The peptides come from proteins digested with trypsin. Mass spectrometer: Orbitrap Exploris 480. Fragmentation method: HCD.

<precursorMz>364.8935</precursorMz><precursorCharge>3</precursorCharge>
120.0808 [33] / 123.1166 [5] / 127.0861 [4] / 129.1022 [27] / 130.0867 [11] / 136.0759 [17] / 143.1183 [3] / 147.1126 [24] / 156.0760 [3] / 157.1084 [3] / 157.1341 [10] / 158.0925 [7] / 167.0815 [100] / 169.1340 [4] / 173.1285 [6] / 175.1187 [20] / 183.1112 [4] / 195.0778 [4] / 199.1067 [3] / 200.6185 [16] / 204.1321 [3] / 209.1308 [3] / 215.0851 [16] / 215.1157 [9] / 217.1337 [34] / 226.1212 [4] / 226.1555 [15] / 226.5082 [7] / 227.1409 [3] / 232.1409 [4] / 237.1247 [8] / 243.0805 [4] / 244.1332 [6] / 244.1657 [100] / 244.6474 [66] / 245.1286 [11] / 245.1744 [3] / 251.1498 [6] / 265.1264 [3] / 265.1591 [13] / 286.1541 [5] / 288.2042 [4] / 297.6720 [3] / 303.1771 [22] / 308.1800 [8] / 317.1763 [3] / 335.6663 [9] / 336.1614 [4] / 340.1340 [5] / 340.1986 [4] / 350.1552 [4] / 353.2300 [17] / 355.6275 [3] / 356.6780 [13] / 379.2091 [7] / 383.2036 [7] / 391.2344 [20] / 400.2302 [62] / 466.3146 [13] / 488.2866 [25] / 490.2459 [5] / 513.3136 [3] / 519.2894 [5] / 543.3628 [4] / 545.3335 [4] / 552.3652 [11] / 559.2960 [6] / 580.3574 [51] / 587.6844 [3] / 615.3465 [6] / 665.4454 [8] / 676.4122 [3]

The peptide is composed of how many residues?
Number of residues: 10.

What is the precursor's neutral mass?
1091.659 Da, the result of (m/z minus 1.00728) times 3.

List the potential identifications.
RPVLNLPGAR (prob. 99%)

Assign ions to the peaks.
157.1084: y1-H2O+, 158.0925: y1-NH3+, 175.1187: y1+, 200.6185: y4++, 286.1541: y3-NH3+, 303.1771: y3+, 353.2300: b3+, 383.2036: y4-NH3+, 400.2302: y4+, 466.3146: b4+, 513.3136: y5+, 552.3652: a5+, 580.3574: b5+, 676.4122: b6-NH3+

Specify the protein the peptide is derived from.
Eukaryotic translation initiation factor 3 subunit A (TIF32, A0ABP0BNK2, Sporothrix eucalyptigena), residues 927 to 936; number of other genes with the same peptide: 1.